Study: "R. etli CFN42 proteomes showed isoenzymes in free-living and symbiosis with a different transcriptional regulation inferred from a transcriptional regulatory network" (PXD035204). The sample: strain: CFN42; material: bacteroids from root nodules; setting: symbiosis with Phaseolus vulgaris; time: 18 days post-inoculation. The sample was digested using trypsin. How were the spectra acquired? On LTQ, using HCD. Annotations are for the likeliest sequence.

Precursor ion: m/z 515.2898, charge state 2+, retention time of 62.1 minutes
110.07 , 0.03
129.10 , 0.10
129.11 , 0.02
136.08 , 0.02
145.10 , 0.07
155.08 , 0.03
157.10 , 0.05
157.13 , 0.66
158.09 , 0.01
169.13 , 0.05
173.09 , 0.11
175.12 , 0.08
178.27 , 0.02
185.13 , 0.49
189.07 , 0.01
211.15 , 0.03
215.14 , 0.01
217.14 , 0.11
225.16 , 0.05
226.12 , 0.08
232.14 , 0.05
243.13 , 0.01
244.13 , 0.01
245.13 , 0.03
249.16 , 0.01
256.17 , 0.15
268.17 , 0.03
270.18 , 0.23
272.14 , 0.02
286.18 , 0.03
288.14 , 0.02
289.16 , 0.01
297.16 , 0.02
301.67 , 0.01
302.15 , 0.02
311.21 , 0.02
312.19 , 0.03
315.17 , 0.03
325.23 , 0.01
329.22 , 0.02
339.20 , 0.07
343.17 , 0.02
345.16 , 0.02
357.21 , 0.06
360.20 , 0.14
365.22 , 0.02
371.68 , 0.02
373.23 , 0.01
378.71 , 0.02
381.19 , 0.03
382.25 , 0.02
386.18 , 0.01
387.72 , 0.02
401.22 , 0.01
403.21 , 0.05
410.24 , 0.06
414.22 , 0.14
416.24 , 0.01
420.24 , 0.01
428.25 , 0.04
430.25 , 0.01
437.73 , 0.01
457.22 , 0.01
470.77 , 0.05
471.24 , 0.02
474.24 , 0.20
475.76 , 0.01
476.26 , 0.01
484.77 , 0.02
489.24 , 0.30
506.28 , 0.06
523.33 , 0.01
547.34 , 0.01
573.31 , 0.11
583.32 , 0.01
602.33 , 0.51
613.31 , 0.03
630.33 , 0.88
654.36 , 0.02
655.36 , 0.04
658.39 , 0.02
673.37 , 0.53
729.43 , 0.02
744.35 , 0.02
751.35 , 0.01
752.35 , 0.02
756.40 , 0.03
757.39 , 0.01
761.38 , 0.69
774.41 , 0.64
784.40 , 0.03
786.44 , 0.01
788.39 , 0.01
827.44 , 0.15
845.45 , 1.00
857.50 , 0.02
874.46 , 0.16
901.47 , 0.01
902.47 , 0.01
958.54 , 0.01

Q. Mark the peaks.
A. int. AT-CO = 145.10; int. AT-H2O = 155.08; a2 = 157.13; y1-NH3 = 158.09; int. AT = 173.09; y1 = 175.12; b2 = 185.13; int. LE-CO = 215.14; int. ATA-H2O = 226.12; y2 = 232.14; int. LE = 243.13; int. ATA = 244.13; b3 = 256.17; int. LAT-H2O = 268.17; int. LAT = 286.18; y5++ = 301.67; a4 = 329.22; b4-H2O = 339.20; y3-NH3 = 343.17; b4 = 357.21; y3 = 360.20; y7-H2O++ = 378.71; b5-H2O = 410.24; y8-H2O++ = 414.22; b5 = 428.25; y9-H2O++ = 470.77; y4-H2O = 471.24; y4 = 489.24; parent-H2O++ = 506.28; b6-H2O = 523.33; y5 = 602.33; y6-H2O = 655.36; y6 = 673.37; y7-H2O = 756.40; y7-NH3 = 757.39; y7 = 774.41; y8-H2O = 827.44; y8 = 845.45; y9 = 958.54

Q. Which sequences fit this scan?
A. ALATALEQGR
P(correct): 99%
Apparently also in the isolation window: GVIMGVANNR [z=2] - b2 = 157.10; b3 = 270.18; y2 = 289.16; b4 = 401.22; y3 = 403.21; y4 = 474.24; y5 = 573.31; y6 = 630.33; y7 = 761.38; y8 = 874.46